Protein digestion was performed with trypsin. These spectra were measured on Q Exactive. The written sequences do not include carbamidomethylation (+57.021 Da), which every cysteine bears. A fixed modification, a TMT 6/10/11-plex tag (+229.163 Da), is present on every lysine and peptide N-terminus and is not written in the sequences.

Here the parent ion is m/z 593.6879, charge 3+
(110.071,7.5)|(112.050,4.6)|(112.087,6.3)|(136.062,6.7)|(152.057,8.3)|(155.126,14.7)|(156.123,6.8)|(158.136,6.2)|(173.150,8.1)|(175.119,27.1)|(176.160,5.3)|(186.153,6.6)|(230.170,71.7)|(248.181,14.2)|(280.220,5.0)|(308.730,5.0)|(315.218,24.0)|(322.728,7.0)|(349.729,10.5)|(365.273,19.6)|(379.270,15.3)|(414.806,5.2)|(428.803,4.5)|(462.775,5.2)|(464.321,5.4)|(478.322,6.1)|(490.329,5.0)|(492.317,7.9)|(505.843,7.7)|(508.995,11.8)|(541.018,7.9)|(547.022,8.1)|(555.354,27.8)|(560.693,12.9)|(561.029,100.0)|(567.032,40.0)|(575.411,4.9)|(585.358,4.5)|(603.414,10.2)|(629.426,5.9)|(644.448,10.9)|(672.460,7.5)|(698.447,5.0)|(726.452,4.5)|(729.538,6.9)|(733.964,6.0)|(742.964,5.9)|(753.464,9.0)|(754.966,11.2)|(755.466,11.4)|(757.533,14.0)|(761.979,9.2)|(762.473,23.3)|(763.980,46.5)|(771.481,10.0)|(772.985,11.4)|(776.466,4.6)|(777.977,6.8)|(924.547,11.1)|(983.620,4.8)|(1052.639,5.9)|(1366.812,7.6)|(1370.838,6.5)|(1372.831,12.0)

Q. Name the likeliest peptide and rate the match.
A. GKLPES(ph)PKR (confident)

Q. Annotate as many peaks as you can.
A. y1 = 175.12; y3 = 629.43; y3^2 = 315.22; b2 = 644.45; b2^2 = 322.73; b3 = 757.53; b3^2 = 379.27; b5 = 983.62; b5^2 = 492.32; y4-H3PO4 = 698.45; y4-H3PO4^2 = 349.73; y6-H3PO4 = 924.55; y6-H3PO4^2 = 462.78; b6-H3PO4 = 1052.64; a3 = 729.54; precursor-H3PO4^3 = 561.03; imm(R-NH3) = 112.09; whole tag = 230.17

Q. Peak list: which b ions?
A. b2, b3 and b5.

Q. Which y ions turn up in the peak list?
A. y1 and y3.